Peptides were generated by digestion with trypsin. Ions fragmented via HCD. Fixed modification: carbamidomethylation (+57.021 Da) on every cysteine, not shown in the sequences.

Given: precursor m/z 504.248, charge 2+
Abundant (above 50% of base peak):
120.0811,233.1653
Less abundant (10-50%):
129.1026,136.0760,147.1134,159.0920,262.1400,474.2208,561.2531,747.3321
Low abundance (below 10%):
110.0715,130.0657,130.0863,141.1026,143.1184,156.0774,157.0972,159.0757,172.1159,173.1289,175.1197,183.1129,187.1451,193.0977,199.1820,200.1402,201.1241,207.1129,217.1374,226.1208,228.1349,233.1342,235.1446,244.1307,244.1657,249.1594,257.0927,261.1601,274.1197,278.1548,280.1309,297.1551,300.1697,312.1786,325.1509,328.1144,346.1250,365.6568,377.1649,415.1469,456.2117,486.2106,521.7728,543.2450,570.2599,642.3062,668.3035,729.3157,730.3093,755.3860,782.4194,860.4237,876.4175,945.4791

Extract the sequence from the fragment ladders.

Precursor (2+) at m/z 504.248: neutral mass 1006.481 Da.

From the C-terminus, the y series, with water plus one proton (19.018) as its origin:
y1 147.1134: +128.0956 = K
y2 262.1400: +115.0266 = D
y3 377.1649: +115.0249 = D
y4 474.2208: +97.0559 = P
y5 561.2531: +87.0323 = S
y6 747.3321: +186.0790 = W
y7 860.4237: +113.0916 = L/I
Gap from the last y ion to MH+: 147.07 = F

The spectrum is assigned to FLWSPDDK, calculated mass 1006.476 Da. The steps do not tell L from I, so the letters chosen there are not shown by the ladders.

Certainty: 99%
Matched peaks: 120.0811 -> Imm-F; 129.1026 -> y1-H2O; 130.0863 -> y1-NH3; 147.1134 -> y1; 159.0920 -> Imm-W; 233.1653 -> a2; 244.1307 -> y2-H2O; 261.1601 -> b2; 262.1400 -> y2; 274.1197 -> internal-WS; 300.1697 -> internal-LW; 328.1144 -> internal-PDD; 365.6568 -> y6-NH3^2+; 377.1649 -> y3; 415.1469 -> internal-SPDD; 456.2117 -> y4-H2O; 474.2208 -> y4; 543.2450 -> y5-H2O; 561.2531 -> y5; 729.3157 -> y6-H2O; 730.3093 -> y6-NH3; 747.3321 -> y6; 860.4237 -> y7